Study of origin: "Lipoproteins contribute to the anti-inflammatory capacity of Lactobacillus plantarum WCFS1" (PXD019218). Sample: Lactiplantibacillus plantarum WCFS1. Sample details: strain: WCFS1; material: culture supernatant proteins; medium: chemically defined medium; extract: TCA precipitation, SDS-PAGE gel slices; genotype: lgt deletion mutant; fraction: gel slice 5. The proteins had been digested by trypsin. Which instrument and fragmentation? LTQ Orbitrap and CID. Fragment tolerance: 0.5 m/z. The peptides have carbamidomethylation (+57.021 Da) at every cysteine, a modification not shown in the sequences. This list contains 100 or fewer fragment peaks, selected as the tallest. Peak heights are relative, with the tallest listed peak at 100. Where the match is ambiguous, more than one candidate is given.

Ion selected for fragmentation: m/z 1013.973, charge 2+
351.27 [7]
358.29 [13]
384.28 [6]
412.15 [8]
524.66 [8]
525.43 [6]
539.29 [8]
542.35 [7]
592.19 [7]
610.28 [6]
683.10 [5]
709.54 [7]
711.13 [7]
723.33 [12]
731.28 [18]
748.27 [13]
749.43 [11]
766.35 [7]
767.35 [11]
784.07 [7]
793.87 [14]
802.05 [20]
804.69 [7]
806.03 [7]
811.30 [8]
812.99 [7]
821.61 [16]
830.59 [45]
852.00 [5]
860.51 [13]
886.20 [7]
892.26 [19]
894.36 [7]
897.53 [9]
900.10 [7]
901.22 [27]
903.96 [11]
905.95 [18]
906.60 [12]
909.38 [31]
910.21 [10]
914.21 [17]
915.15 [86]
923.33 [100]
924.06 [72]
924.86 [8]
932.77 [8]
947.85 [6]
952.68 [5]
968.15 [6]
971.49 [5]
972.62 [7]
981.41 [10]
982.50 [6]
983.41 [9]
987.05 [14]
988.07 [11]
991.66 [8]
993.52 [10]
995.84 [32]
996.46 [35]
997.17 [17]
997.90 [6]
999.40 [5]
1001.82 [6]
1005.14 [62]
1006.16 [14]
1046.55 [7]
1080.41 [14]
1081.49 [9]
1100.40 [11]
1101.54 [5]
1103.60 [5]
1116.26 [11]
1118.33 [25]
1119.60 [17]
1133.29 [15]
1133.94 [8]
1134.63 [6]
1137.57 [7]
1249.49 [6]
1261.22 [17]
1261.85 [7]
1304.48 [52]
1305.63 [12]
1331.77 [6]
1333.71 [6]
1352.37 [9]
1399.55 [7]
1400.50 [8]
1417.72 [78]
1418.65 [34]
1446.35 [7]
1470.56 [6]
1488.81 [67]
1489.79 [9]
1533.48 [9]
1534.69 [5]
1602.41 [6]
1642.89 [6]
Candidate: YGSWSNAKSHWLANGWY
Estimated probability: 99%
Other contenders: none
PTMs: none
Elemental formula: C96H123N25O25
Monoisotopic mass: 2025.9122 Da
Explained intensity: 48%
Backbone bonds with an ion: 12 of 16
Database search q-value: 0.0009
Protein's organism: Lactiplantibacillus plantarum
Fragment matches:
| m/z | ion |
|---|---|
| 539.29 | y(4) |
| 610.28 | y(5) |
| 723.33 | y(6) |
| 909.38 | y(7) |
| 1046.55 | y(8) |
| 1133.29 | y(9) |
| 1533.48 | y(13) |
| 767.35 | y(13)++ |
| 860.51 | y(14)++ |
| 903.96 | y(15)++ |
| 766.35 | b(7) |
| 894.36 | b(8) |
| 981.41 | b(9) |
| 1118.33 | b(10) |
| 1304.48 | b(11) |
| 1417.72 | b(12) |
| 1488.81 | b(13) |
| 802.05 | b(14)++ |
| 830.59 | b(15)++ |
| 592.19 | y(5)-H2O |
| 892.26 | y(7)-NH3 |
| 748.27 | b(7)-H2O |
| 1100.40 | b(10)-H2O |
| 1399.55 | b(12)-H2O |
| 1400.50 | b(12)-NH3 |
| 1470.56 | b(13)-H2O |
| 923.33 | b(16)++ or y(16)-H2O++ |
| 1005.14 | precursor-H2O++ |
| 910.21 | y(7) 13C |
| 982.50 | b(9) 13C |
| 1101.54 | b(10)-H2O 13C |
| 1305.63 | b(11) 13C |
| 1418.65 | b(12) 13C |
| 1489.79 | b(13) 13C |